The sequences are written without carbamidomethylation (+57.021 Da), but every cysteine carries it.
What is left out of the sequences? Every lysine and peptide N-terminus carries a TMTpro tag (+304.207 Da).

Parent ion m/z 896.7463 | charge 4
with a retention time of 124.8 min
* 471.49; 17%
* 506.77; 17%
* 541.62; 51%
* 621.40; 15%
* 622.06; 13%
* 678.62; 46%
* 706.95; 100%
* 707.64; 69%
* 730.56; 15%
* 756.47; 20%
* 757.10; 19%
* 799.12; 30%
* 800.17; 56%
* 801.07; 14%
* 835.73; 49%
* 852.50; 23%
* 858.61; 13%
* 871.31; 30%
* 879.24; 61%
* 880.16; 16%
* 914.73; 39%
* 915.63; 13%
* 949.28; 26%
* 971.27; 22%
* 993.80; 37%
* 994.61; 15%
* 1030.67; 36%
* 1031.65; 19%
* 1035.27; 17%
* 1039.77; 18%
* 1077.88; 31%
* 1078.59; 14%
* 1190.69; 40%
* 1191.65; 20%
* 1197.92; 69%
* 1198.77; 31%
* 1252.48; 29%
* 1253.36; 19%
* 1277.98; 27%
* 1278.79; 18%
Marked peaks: {"541.62": "y4²⁺", "621.40": "y5²⁺", "678.62": "y6²⁺", "706.95": "y7²⁺", "756.47": "y8²⁺", "800.17": "y9²⁺", "835.73": "y10²⁺", "871.31": "y11²⁺", "914.73": "y12²⁺", "971.27": "y13²⁺", "1035.27": "y14²⁺", "1197.92": "y17²⁺", "799.12": "y17³⁺", "1277.98": "y18²⁺", "852.50": "y18³⁺", "730.56": "b4", "858.61": "b5", "1030.67": "b7", "1190.69": "b8", "879.24": "b13²⁺", "993.80": "b16²⁺", "1252.48": "b21²⁺", "949.28": "b15-H2O²⁺", "1077.88": "b18-H2O²⁺", "1031.65": "b7 iso1", "1191.65": "b8 iso1"}
Candidate: IQALQTACPDLQLSAASVGNCPTKK
Estimated probability: 0.99
Next best: -
Mods: only the fixed ones
Formula: C136[13C]21H266N36[15N]6O47S2
Mass error: -3.4 ppm
Explained intensity: 76%
Protein: Pericentriolar material 1 protein (PCM1, Q15154)
Protein positions: 763-787
Species: Homo sapiens
Stretches of unproven order: I1-L4, T6-A7, P9-L11, P22-K25

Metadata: The biological material was derived from Homo sapiens. Sample conditions: strain: HEK293A; material: cells; extract: streptavidin pulldown of biotinylated proteins; multiplexed conditions: Galphaq(Q209L)-TurboID, Galphaq(wild type)-TurboID, TurboID-CaaX control. The digestion used trypsin. Fragmentation was carried out by CID, with Orbitrap Fusion as the instrument. Low-resolution MS/MS; allow 0.5 m/z on fragment masses.